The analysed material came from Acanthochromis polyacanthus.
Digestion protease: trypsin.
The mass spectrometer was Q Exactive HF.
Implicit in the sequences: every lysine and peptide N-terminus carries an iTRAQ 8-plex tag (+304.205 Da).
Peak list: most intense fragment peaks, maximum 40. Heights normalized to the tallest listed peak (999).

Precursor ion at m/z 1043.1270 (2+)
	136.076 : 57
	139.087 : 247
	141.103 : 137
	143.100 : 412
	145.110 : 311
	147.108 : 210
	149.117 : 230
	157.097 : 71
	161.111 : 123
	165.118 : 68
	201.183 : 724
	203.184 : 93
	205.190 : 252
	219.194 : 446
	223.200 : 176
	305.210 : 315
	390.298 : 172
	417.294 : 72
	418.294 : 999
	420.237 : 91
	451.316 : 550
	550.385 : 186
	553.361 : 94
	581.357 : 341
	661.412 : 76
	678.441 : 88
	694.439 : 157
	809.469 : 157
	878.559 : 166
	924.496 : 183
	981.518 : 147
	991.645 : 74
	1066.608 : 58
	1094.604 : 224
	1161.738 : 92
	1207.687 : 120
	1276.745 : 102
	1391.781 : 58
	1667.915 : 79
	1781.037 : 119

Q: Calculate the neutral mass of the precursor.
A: It is 2084.239 Da, since (m/z − 1.00728) × 2 gives that value.

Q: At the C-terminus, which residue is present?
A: Lysine [K].

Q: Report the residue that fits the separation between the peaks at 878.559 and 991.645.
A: A residue mass of 113.084, that of leucine or isoleucine (L/I), matches the observed gap of 113.086.

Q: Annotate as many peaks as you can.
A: 451.316 y1; 550.385 y2; 678.441 y3; 878.559 y5; 991.645 y6; 1161.738 y8; 1391.781 y10; 418.294 b1; 581.357 b2; 694.439 b3; 809.469 b4; 924.496 b5; 981.518 b6; 1094.604 b7; 1207.687 b8; 661.412 y3-NH3; 390.298 a1; 553.361 a2; 1066.608 a7; 136.076 imm Y; 305.210 whole tag

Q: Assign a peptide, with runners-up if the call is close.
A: IYIDDGLISLQVK
How sure: near certain

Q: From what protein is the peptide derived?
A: Pyruvate kinase (A0A3Q1FHT2), residues 175 to 187 (other genes whose proteins hold it: 1).